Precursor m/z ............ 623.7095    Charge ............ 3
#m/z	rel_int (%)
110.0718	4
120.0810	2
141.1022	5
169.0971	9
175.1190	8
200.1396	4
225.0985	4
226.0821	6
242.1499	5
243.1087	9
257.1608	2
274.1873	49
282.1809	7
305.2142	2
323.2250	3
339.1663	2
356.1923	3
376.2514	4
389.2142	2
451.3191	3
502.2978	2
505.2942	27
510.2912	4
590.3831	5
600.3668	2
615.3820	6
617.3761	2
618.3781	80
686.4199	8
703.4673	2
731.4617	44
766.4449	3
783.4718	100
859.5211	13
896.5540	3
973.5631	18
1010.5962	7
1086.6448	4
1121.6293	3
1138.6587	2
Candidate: (+304.21)-AEIIQNIPALLDVR [almost certain]
Chemical formula: C78[13C]7H146N20[15N]2O24; Calculated monoisotopic mass: 1868.1056 Da; Mass error: +0.6 ppm; Source protein: Neutral cholesterol ester hydrolase 1 (NCEH1, A0A9F2WJI0); Location: 310-323; Taxon: Python bivittatus
Peaks accounted for:
int(PA-CO): 141.1022
int(PA): 169.0971
y1: 175.1190
int(IQ): 242.1499
int(QN): 243.1087
y2-NH3: 257.1608
y2: 274.1873
int(IPA): 282.1809
whole tag: 305.2142
int(IQN): 356.1923
b1: 376.2514
y3: 389.2142
y4: 502.2978
b2: 505.2942
int(PALLD): 510.2912
a3: 590.3831
b3-H2O: 600.3668
y5: 615.3820
b3: 618.3781
y6: 686.4199
a4: 703.4673
b4: 731.4617
y7-NH3: 766.4449
y7: 783.4718
b5: 859.5211
y8: 896.5540
b6: 973.5631
y9: 1010.5962
b7: 1086.6448
y10-NH3: 1121.6293
y10: 1138.6587

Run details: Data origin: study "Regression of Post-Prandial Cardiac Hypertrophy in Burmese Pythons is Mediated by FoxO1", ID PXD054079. Organism of origin: Python bivittatus. The sample: material: heart ventricle tissue; mixed: pooled feeding timepoints (TMT multiplex). enzyme=trypsin. Recorded on Q Exactive HF-X. Note that fragments of known charge are reported as if singly charged.